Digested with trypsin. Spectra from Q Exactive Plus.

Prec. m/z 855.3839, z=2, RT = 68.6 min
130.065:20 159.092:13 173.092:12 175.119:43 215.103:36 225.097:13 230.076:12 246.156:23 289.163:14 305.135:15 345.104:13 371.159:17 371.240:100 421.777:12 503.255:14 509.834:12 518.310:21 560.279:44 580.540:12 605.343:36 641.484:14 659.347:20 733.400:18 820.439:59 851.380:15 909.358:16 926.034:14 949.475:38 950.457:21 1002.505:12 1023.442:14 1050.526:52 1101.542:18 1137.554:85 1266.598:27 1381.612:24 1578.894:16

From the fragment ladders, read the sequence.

The 2+ precursor ion, m/z 855.3839, has neutral mass 1708.753 Da.

The y-ion series, read from the C-terminus, with a start of 19.018 (water plus a proton):
y1 175.119: +156.101 = R
y3 371.240: +196.121 = maybe P + V; order not shown
y4 518.310: +147.070 = F
y5 605.343: +87.033 = S
y6 733.400: +128.057 = Q
y7 820.439: +87.039 = S
y8 949.475: +129.036 = E
y9 1050.526: +101.051 = T
y10 1137.554: +87.028 = S
y11 1266.598: +129.044 = E
y12 1381.612: +115.014 = D
The whole peptide (MH+) lies 328.15 above the last y ion, matching a stretch of undetermined residues

Partial sequence: [328.15 Da]DESTESQSF[196.121 Da]R.

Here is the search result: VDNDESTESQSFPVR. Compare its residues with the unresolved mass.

VDN weighs 328.138, for the gap of 328.15.
PV weighs 196.121, for the gap of 196.121.
Its calculated mass is 1708.754 Da, and the precursor gives 1708.753.

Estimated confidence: very high, 99%
Fragment assignments: y3 371.240 | y10 1137.554 | y7 820.439 | y9 1050.526 | y10-H2O++ 560.279 | y1 175.119 | y8 949.475 | b2 215.103 | y5 605.343 | y11 1266.598 | y12 1381.612 | y4 518.310 | y6 733.400 | int(DND) 345.104 | int(DN) 230.076